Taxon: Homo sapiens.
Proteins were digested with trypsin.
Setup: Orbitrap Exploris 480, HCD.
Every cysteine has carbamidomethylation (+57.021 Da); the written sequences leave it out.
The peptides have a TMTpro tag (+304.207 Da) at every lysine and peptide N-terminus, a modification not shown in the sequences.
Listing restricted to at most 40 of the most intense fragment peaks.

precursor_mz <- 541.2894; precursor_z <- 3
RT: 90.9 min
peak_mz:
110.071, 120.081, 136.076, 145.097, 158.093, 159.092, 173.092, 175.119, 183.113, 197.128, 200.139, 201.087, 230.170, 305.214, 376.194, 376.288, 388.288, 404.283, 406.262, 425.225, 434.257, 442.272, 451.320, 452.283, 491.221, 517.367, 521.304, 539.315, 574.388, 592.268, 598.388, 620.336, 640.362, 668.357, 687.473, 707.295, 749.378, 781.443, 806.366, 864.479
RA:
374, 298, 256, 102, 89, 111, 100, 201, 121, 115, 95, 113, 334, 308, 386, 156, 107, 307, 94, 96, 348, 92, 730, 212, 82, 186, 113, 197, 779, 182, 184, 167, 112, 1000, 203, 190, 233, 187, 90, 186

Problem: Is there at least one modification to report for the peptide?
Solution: Yes, specifically oxidation on M4.

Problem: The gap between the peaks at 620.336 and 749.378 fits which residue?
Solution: A gap of 129.042 fits glutamate (E), residue mass 129.043.

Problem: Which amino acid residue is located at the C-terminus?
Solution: K, lysine.

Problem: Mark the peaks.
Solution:
120.081 imm(F)
159.092 imm(W)
305.214 intact tag
406.262 a1
434.257 b1
451.320 y1
598.388 y2
620.336 b2
749.378 b3

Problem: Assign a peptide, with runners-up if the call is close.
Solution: EWEM[Oxidation]QFK
Probability correct: 0.98
Other contenders: none
Likely co-fragmented peptide: VLGIQVDTDGSGR/3 at m/z 540.97, with y1 175.119, y4 376.194, y5 491.221, b2 517.367, b3 574.388, y6 592.268, b4 687.473, y7 707.295, y8 806.366